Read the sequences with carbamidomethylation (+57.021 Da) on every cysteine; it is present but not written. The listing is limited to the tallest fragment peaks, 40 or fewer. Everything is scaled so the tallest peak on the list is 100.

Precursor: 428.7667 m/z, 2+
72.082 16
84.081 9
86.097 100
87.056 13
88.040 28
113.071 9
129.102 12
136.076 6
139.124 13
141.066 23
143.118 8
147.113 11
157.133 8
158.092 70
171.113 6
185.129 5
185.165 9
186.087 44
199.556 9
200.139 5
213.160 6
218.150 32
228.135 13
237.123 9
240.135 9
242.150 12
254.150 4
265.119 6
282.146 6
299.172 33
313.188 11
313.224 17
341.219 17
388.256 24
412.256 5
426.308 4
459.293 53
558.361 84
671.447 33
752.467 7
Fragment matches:
y1 147.113
y2 218.150
y4 388.256
y5 459.293
y6 558.361
y7 671.447
b2 186.087
b3 299.172
y1-H2O 129.102
y2-H2O 200.139
y3-H2O 313.224
b3-NH3 282.146
a1 87.056
a2 158.092
int(VA-CO) 143.118
int(AI-CO) 157.133
int(VA) 171.113
int(AI) 185.129
int(IV-CO) 185.165
int(IV) 213.160
int(VAG) 228.135
int(AGI) 242.150
int(AGIA) 313.188
int(IVAG) 341.219
imm V 72.082
imm K-NH3 84.081
imm L/I 86.097
Rank 1: NAIVAGIAK
How sure: 99%
Modifications: none | Cleavages seen: 6 of 8 | Protein match: DUF3421 domain-containing protein (A0A3Q0KSA4) | Protein's organism: Schistosoma mansoni | Neutral mass: 855.519 Da | Order not shown by the fragments: N1-A2, G6-I7

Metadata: Sample organism: Schistosoma mansoni. Experimental condition: material: esophageal fragment; time: adult, 45 days after mouse infection. Digest: trypsin.